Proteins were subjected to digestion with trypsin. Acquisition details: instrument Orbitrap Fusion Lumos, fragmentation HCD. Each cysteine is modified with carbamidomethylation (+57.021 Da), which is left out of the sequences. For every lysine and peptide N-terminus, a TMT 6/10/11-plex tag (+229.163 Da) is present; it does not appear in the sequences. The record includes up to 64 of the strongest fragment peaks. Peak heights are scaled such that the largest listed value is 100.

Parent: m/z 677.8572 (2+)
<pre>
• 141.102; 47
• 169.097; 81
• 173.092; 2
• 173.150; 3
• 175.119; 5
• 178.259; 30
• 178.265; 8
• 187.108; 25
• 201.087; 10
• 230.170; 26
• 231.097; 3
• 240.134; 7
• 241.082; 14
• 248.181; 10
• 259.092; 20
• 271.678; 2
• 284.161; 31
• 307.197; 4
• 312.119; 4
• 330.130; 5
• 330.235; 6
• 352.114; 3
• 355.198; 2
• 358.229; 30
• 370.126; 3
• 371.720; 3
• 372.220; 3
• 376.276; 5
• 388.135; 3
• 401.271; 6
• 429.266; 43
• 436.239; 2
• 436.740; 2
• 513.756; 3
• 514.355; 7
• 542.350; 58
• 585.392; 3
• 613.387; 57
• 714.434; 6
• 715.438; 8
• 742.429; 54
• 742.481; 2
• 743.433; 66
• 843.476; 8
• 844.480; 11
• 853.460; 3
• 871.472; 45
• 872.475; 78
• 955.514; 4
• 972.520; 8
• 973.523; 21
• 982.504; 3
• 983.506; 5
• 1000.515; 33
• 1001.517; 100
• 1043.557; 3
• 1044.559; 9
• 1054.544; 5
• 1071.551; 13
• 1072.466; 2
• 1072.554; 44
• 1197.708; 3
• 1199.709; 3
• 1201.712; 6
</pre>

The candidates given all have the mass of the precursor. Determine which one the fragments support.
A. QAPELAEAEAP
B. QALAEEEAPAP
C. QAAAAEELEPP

Answer: B
In terms of matched b and y ions, the counts are 3 for A, 11 for B and 2 for C.

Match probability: 99%
Peak annotations: 187.108 is y2, 284.161 is y3, 355.198 is y4, 358.229 is b1, 429.266 is b2, 542.350 is b3, 613.387 is b4, 742.429 is b5, 871.472 is b6, 1000.515 is b7, 1071.551 is b8, 169.097 is y2-H2O, 853.460 is b6-H2O, 982.504 is b7-H2O, 330.235 is a1, 401.271 is a2, 514.355 is a3, 585.392 is a4, 714.434 is a5, 843.476 is a6, 972.520 is a7, 1043.557 is a8, 240.134 is int APA, 312.119 is int AEE-H2O, 330.130 is int AEE, 370.126 is int EEE-H2O, 388.135 is int EEE, 230.170 is whole tag